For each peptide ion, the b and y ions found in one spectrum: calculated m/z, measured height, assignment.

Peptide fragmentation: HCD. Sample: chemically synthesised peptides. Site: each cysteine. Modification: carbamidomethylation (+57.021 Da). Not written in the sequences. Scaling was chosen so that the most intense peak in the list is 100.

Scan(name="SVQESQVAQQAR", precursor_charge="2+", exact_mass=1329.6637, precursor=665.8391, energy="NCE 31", msms={
    175.119: (19, "y_1"),
    187.108: (34, "b_2"),
    246.156: (15, "y_2"),
    315.166: (33, "b_3"),
    374.215: (26, "y_3"),
    444.209: (15, "b_4"),
    502.273: (30, "y_4"),
    531.241: (9, "b_5"),
    572.789: (10, "y_10²⁺"),
    573.310: (97, "y_5"),
    672.379: (72, "y_6"),
    758.368: (9, "b_7"),
    800.437: (38, "y_7"),
    887.469: (100, "y_8"),
    1016.512: (66, "y_9"),
    1144.571: (27, "y_10")
})

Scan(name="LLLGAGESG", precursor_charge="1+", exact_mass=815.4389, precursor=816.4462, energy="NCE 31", msms={
    163.071: (24, "y_2"),
    227.175: (100, "b_2"),
    292.114: (8, "y_3"),
    340.259: (12, "b_3"),
    349.135: (11, "y_4"),
    397.281: (22, "b_4"),
    420.173: (16, "y_5"),
    468.318: (13, "b_5"),
    477.194: (38, "y_6"),
    525.340: (13, "b_6"),
    590.278: (57, "y_7"),
    654.382: (14, "b_7"),
    703.362: (6, "y_8"),
    741.414: (5, "b_8")
})

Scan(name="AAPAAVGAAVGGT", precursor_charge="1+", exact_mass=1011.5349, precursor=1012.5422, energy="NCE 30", msms={
    240.134: (52, "b_3"),
    311.171: (27, "b_4"),
    333.177: (9, "y_4"),
    382.208: (59, "b_5"),
    404.214: (4, "y_5"),
    475.251: (2, "y_6"),
    481.277: (46, "b_6"),
    532.273: (8, "y_7"),
    538.298: (100, "b_7"),
    609.336: (85, "b_8"),
    631.341: (8, "y_8"),
    680.373: (78, "b_9"),
    702.378: (3, "y_9"),
    779.441: (19, "b_10"),
    836.462: (5, "b_11"),
    870.468: (15, "y_11"),
    893.484: (2, "b_12")
})

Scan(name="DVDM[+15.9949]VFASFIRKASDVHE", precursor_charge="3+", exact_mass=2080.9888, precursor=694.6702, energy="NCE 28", msms={
    148.060: (8, "y_1"),
    215.103: (17, "b_2"),
    285.119: (9, "y_2"),
    330.130: (13, "b_3"),
    384.188: (15, "y_3"),
    471.244: (2, "y_8²⁺"),
    477.165: (20, "b_4"),
    527.786: (2, "y_9²⁺"),
    576.233: (10, "b_5"),
    601.320: (6, "y_10²⁺"),
    644.836: (13, "y_11²⁺"),
    680.354: (38, "y_12²⁺"),
    753.889: (100, "y_13²⁺"),
    803.423: (48, "y_14²⁺"),
    849.911: (7, "b_15²⁺"),
    876.941: (21, "y_15²⁺"),
    934.454: (60, "y_16²⁺"),
    967.975: (3, "b_17²⁺")
})

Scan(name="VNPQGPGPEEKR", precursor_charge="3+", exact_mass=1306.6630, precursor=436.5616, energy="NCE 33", msms={
    175.119: (18, "y_1"),
    214.119: (40, "b_2"),
    216.632: (3, "y_3²⁺"),
    303.214: (29, "y_2"),
    329.680: (19, "y_5²⁺"),
    358.190: (8, "y_6²⁺"),
    406.717: (32, "y_7²⁺"),
    432.257: (16, "y_3"),
    435.227: (62, "y_8²⁺"),
    496.251: (3, "b_5"),
    499.257: (14, "y_9²⁺"),
    547.783: (71, "y_10²⁺"),
    561.299: (11, "y_4"),
    604.805: (3, "y_11²⁺"),
    658.352: (20, "y_5"),
    715.373: (25, "y_6"),
    812.426: (36, "y_7"),
    869.448: (100, "y_8"),
    997.506: (11, "y_9")
})

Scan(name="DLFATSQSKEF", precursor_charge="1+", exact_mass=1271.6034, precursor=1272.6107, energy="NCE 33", msms={
    229.118: (38, "b_2"),
    295.129: (3, "y_2"),
    376.187: (100, "b_3"),
    423.224: (38, "y_3"),
    447.224: (61, "b_4"),
    510.256: (40, "y_4"),
    548.271: (42, "b_5"),
    635.304: (13, "b_6"),
    638.314: (11, "y_5"),
    725.346: (34, "y_6"),
    763.362: (7, "b_7"),
    826.394: (23, "y_7"),
    850.394: (19, "b_8"),
    897.431: (16, "y_8"),
    978.489: (3, "b_9"),
    1044.500: (8, "y_9"),
    1107.532: (42, "b_10"),
    1157.584: (3, "y_10")
})

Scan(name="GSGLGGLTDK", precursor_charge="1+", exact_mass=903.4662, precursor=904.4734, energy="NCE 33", msms={
    145.061: (2, "b_2"),
    147.113: (20, "y_1"),
    202.082: (6, "b_3"),
    262.140: (32, "y_2"),
    315.166: (9, "b_4"),
    363.187: (100, "y_3"),
    372.188: (10, "b_5"),
    429.209: (17, "b_6"),
    476.271: (30, "y_4"),
    533.293: (44, "y_5"),
    542.293: (14, "b_7"),
    590.314: (95, "y_6"),
    643.341: (11, "b_8"),
    703.398: (18, "y_7"),
    758.368: (13, "b_9"),
    760.420: (34, "y_8"),
    847.452: (10, "y_9")
})

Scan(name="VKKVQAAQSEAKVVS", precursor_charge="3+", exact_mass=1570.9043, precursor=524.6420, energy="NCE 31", msms={
    106.050: (48, "y_1"),
    205.118: (39, "y_2"),
    228.171: (21, "b_2"),
    304.187: (3, "y_3"),
    327.719: (12, "b_6²⁺"),
    356.266: (7, "b_3"),
    360.200: (6, "y_7²⁺"),
    363.237: (34, "b_7²⁺"),
    424.230: (11, "y_8²⁺"),
    427.266: (48, "b_8²⁺"),
    432.282: (13, "y_4"),
    455.334: (13, "b_4"),
    470.782: (9, "b_9²⁺"),
    503.319: (38, "y_5"),
    535.304: (18, "b_10²⁺"),
    570.822: (55, "b_11²⁺"),
    583.393: (17, "b_5"),
    632.361: (24, "y_6"),
    634.870: (84, "b_12²⁺"),
    654.430: (22, "b_6"),
    672.878: (32, "y_13²⁺"),
    684.404: (100, "b_13²⁺"),
    719.393: (83, "y_7"),
    733.938: (40, "b_14²⁺"),
    736.925: (23, "y_14²⁺"),
    847.452: (26, "y_8"),
    853.525: (12, "b_8"),
    918.489: (6, "y_9"),
    940.557: (5, "b_9"),
    1069.600: (5, "b_10"),
    1140.637: (11, "b_11")
})

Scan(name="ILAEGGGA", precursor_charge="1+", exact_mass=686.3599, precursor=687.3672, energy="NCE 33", msms={
    147.076: (29, "y_2"),
    204.098: (17, "y_3"),
    227.175: (100, "b_2"),
    261.119: (45, "y_4"),
    298.213: (56, "b_3"),
    390.162: (24, "y_5"),
    427.255: (10, "b_4"),
    461.199: (35, "y_6"),
    484.277: (3, "b_5"),
    541.298: (2, "b_6"),
    574.283: (8, "y_7")
})

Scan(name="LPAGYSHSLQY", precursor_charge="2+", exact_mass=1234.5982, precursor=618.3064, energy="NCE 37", msms={
    182.081: (100, "y_1"),
    211.144: (75, "b_2"),
    282.181: (13, "b_3"),
    310.140: (26, "y_2"),
    339.203: (8, "b_4"),
    363.682: (22, "b_7²⁺"),
    407.198: (86, "b_8²⁺"),
    423.224: (4, "y_3"),
    502.266: (6, "b_5"),
    561.764: (13, "y_10²⁺"),
    589.298: (7, "b_6"),
    647.315: (36, "y_5"),
    726.357: (13, "b_7"),
    734.347: (24, "y_6"),
    813.389: (70, "b_8"),
    897.410: (5, "y_7"),
    926.473: (10, "b_9"),
    954.432: (34, "y_8"),
    1025.469: (52, "y_9"),
    1054.532: (4, "b_10"),
    1122.521: (16, "y_10")
})

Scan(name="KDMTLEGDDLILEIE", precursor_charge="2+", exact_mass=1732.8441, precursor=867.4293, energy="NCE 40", msms={
    148.060: (85, "y_1"),
    244.129: (21, "b_2"),
    261.145: (83, "y_2"),
    375.170: (15, "b_3"),
    476.217: (10, "b_4"),
    503.213: (11, "b_9²⁺"),
    589.301: (22, "b_5"),
    718.344: (31, "b_6"),
    890.392: (21, "b_8"),
    1005.419: (99, "b_9"),
    1118.503: (100, "b_10"),
    1231.588: (49, "b_11")
})